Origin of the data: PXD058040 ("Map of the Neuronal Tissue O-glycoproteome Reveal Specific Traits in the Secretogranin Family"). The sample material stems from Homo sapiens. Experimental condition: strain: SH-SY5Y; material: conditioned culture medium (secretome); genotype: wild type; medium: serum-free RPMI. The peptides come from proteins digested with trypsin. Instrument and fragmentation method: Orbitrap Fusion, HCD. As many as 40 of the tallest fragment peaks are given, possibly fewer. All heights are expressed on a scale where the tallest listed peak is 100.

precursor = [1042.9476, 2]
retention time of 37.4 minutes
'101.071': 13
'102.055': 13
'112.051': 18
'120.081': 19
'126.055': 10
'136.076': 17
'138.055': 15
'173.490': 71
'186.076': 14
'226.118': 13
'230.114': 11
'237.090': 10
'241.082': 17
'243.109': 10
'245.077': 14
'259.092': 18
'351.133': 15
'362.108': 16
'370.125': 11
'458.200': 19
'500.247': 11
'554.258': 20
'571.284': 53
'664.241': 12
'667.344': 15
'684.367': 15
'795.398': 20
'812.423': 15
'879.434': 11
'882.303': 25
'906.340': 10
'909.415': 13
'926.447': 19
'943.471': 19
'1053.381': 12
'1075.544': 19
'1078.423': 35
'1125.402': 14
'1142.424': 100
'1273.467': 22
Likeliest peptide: NTQNLLQMPYGC(+57.02)GEQNM(+15.99)A (90%)
Modified residues: carbamidomethylation on C12 and oxidation on M17; Precursor mass error: +2.2 ppm; Intensity explained: 61%; Bond coverage: 8 of 17; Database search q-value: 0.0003; From protein: Alpha-2-macroglobulin (A2M, Q7SIH1); Species: Bos taurus; Neutral mass: 2083.881 Da; Peptide ends: one end was not made by the enzyme
Peaks accounted for:
'101.071': 13 Q immonium
'102.055': 13 E immonium
'112.051': 18 n/a
'120.081': 19 n/a
'126.055': 10 n/a
'136.076': 17 Y immonium
'138.055': 15 n/a
'173.490': 71 n/a
'186.076': 14 n/a
'226.118': 13 n/a
'230.114': 11 internal TQ
'237.090': 10 y2
'241.082': 17 n/a
'243.109': 10 internal QN
'245.077': 14 n/a
'259.092': 18 n/a
'351.133': 15 y3
'362.108': 16 n/a
'370.125': 11 n/a
'458.200': 19 b4
'500.247': 11 n/a
'554.258': 20 b5-17
'571.284': 53 b5
'664.241': 12 internal PYGC(+57.02)GE
'667.344': 15 b6-17
'684.367': 15 b6
'795.398': 20 b7-17
'812.423': 15 b7
'879.434': 11 n/a
'882.303': 25 y8
'906.340': 10 n/a
'909.415': 13 n/a
'926.447': 19 b8-17
'943.471': 19 b8
'1053.381': 12 n/a
'1075.544': 19 n/a
'1078.423': 35 y10-64
'1125.402': 14 y10-17
'1142.424': 100 y10
'1273.467': 22 y11